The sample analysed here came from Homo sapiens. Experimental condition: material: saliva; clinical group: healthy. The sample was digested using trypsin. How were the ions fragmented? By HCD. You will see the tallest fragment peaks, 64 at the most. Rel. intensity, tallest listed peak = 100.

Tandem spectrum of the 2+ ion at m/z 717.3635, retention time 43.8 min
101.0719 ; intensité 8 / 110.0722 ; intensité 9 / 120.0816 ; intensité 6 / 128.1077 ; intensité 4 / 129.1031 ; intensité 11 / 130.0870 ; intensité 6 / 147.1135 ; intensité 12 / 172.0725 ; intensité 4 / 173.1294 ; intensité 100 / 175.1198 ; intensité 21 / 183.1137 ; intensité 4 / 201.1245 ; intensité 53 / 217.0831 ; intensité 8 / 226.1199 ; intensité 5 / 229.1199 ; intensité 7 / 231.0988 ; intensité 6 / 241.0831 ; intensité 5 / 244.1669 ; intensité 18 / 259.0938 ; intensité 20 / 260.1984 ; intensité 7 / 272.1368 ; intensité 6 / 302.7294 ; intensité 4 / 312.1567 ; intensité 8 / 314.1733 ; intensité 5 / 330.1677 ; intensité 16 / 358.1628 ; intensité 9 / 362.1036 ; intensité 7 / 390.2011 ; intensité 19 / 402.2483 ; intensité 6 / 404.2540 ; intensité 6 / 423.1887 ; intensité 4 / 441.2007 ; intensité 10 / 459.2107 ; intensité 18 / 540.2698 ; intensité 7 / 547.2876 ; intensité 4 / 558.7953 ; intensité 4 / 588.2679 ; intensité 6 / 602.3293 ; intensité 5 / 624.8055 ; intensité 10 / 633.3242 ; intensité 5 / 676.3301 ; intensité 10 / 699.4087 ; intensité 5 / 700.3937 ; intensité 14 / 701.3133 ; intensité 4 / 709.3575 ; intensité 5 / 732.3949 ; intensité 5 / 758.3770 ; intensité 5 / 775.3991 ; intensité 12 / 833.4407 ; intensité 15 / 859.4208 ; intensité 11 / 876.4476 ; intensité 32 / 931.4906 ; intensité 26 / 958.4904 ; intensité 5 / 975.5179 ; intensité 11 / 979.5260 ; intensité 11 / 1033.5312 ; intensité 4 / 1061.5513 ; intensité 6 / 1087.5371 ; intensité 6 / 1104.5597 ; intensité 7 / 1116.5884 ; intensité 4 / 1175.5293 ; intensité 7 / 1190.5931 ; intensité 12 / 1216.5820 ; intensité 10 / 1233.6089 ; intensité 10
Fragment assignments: y1 at 147.1135 | y4 at 547.2876 | y5 at 676.3301 | y6 at 775.3991 | y7 at 876.4476 | y8 at 975.5179 | y9 at 1104.5597 | y10 at 1233.6089 | b2 at 201.1245 | b3 at 330.1677 | b4 at 459.2107 | y1-H2O at 129.1031 | y1-NH3 at 130.0870 | y6-NH3 at 758.3770 | y7-NH3 at 859.4208 | y8-NH3 at 958.4904 | y9-NH3 at 1087.5371 | y10-NH3 at 1216.5820 | b2-H2O at 183.1137 | b3-H2O at 312.1567 | b4-H2O at 441.2007 | b5-H2O at 540.2698 | a2 at 173.1294 | int VE at 229.1199 | int EE-CO at 231.0988 | int EE-H2O at 241.0831 | int EE at 259.0938 | int RN[Deamidated] at 272.1368 | int VEE at 358.1628
What it could be:
1. TVEEVTVERN[Deamidated]EK: 98%
Modifications: deamidation on N10; Formula: C59H100N16O25; Calculated monoisotopic mass: 1432.7046 Da; Share of listed intensity explained: 59%; Protein match: Tight junction protein 1 (TJP1, Q07157); Location: 366-377; Protein's organism: Homo sapiens; Order not fixed by the main ion series: T1-V2, R9-E11